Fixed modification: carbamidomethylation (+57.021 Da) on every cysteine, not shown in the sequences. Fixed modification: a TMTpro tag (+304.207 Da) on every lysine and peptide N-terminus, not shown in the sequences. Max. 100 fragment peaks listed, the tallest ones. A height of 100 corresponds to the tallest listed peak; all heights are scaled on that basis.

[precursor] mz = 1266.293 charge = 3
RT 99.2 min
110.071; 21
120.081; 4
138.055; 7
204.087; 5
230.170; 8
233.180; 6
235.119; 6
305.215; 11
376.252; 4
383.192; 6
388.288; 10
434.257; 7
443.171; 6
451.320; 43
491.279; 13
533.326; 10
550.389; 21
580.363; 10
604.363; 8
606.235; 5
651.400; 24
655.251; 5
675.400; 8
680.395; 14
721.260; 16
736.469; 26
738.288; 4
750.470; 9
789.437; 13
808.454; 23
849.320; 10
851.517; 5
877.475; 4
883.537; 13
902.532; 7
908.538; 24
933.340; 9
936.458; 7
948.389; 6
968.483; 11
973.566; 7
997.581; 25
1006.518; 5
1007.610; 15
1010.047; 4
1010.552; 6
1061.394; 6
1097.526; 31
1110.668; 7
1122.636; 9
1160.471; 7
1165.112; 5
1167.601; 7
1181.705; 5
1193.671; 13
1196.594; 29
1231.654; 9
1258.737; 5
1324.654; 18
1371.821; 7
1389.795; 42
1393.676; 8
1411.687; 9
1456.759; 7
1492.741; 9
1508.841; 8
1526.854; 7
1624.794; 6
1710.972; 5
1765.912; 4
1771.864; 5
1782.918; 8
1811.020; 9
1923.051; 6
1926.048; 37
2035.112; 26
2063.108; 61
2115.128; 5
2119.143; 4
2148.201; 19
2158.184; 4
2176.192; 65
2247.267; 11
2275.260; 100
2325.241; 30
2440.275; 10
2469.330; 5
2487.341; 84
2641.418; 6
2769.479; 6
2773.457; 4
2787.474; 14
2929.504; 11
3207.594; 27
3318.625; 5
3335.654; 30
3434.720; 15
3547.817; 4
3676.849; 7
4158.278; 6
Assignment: EVFQCEVQSVNFQDPASACDAINFWVK (secure)
Mods: only the fixed ones; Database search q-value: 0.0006; Measured neutral mass: 3795.857 Da; Stretches of unproven order: V10-N11, Q13-D14, P15-A18, C19-D20
Assignments: 120.081 = immonium F | 305.215 = tag ion | 434.257 = b1 | 451.320 = y1 | 533.326 = b2 | 550.389 = y2 | 680.395 = b3 | 736.469 = y3 | 808.454 = b4 | 883.537 = y4 | 968.483 = b5 | 997.581 = y5 | 1097.526 = b6 | 1110.668 = y6 | 1181.705 = y7 | 1196.594 = b7 | 1324.654 = b8 | 1393.676 = b9-18 | 1411.687 = b9 | 1456.759 = y9 | 1492.741 = b10-18 | 1624.794 = b11 | 1771.864 = b12 | 1782.918 = y13

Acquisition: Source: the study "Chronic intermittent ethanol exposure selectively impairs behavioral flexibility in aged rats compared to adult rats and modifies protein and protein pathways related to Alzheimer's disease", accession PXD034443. The material is from Rattus norvegicus. Sample details: material: hippocampus; time: aged (70 weeks old at start); tmt mix: ethanol gavage and water gavage rats; fraction: 2. Proteins were cut into peptides with trypsin. Measurements were performed with Q Exactive HF as the instrument.